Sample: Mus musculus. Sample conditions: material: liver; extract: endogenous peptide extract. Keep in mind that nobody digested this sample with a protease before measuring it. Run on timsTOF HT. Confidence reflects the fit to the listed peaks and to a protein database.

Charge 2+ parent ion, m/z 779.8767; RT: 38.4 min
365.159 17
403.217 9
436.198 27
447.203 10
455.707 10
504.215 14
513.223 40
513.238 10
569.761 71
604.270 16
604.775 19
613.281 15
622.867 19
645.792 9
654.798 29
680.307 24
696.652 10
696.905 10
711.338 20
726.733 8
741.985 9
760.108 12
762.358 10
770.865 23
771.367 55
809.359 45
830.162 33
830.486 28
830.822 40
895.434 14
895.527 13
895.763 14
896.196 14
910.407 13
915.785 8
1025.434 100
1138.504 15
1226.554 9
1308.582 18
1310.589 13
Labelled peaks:
ion	m/z
b3 +(+42.01)-ANH	365.159
b4 +A	436.198
b6 +PF	680.307
b7 +E	809.359
b8 +T	910.407
b8²⁺	455.707
b9 +D	1025.434
b9²⁺	513.223
b10 +I	1138.504
b10²⁺	569.761
b11²⁺ +S	613.281
y4-H2O	403.217
b9-H2O²⁺	504.215
b11-H2O²⁺	604.270
b11-NH3²⁺	604.775
b12-H2O	1308.582
b12-H2O²⁺	654.798
b13-H2O²⁺	711.338
prec-H2O²⁺	770.865
prec-NH3²⁺	771.367
Peptide call: (+42.01)-ANHAPFETDISTLT (0.99)
Chemical formula: C68H103N17O25; Share of listed intensity explained: 66%; Bonds covered: 8 of 13; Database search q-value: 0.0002; Protein match: Fructose-1,6-bisphosphatase 1 (Fbp1, Q9QXD6); Location: 2-15; Organism: Mus musculus; Measured neutral mass: 1557.739 Da